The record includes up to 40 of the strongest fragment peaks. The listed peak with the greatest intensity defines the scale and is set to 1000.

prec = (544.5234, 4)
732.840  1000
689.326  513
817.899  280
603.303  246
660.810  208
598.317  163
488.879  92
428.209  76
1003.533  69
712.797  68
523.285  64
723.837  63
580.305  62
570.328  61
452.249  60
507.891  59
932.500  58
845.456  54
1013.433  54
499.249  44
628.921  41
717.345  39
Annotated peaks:
| m/z | ion |
|---|---|
| 428.21 | b5 |
| 452.25 | y4 |
| 523.29 | y5 |
| 580.31 | b7-H2O |
| 598.32 | b7 |
| 603.30 | y11++ |
| 660.81 | y12++ |
| 689.33 | y13++ |
| 723.84 | y14-H2O++ |
| 732.84 | y14++ |
| 817.90 | y16++ |
| 845.46 | y7 |
| 932.50 | y8 |
| 1003.53 | y9 |
First choice: AGAEVIGISGDDSASHK(cam)AFASK (possible); else AGAEVIGISGDDSASH(cam)KAFASK (unlikely)
The fragments leave the site open.
Precursor neutral mass: 2174.064 Da

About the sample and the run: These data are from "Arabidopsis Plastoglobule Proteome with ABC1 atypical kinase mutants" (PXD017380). The origin of the sample is Arabidopsis thaliana. The protease used was trypsin. These spectra were measured on Q Exactive.